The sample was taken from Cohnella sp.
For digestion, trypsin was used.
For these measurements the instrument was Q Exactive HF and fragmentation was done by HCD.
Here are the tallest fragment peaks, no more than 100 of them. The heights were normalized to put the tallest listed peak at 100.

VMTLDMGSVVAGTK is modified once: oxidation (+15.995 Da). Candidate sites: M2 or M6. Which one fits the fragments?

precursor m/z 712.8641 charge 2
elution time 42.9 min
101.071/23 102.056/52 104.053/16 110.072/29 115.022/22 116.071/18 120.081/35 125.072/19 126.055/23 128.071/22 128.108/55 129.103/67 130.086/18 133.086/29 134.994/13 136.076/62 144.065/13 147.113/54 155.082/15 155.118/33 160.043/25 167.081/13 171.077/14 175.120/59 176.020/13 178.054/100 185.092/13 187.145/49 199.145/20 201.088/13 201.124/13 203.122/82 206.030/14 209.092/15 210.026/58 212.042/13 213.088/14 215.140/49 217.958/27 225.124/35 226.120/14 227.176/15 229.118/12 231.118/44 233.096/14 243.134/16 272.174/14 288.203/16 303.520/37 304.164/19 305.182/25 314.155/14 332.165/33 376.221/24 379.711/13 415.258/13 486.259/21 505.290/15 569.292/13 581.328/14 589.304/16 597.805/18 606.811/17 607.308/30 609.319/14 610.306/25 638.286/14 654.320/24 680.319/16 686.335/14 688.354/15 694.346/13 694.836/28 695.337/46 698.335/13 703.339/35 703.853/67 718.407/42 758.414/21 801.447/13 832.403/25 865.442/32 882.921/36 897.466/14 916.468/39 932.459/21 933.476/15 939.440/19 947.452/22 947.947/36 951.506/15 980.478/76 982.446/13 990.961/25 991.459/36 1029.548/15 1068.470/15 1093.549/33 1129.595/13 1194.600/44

The assignment to M6 agrees with b2 at 231.118, y10 at 980.478 and y12 at 1194.600, while the assignment to M2 does not. It sits on M6: VMTLDM(+15.99)GSVVAGTK.

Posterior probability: 99%
Annotated peaks:
ion	m/z
Imm-M	104.053
y1-H2O	129.103
y1-NH3	130.086
y1	147.113
a2	203.122
b2	231.118
a3	304.164
y3	305.182
b3-H2O	314.155
b3	332.165
y4	376.221
y12++	597.805
y13-H2O++	654.320
precursor-H2O++	703.853
y8	718.407
y9-CH4SO	801.447
y9	865.442
y10-CH4SO	916.468
y10	980.478
y11	1093.549
y12	1194.600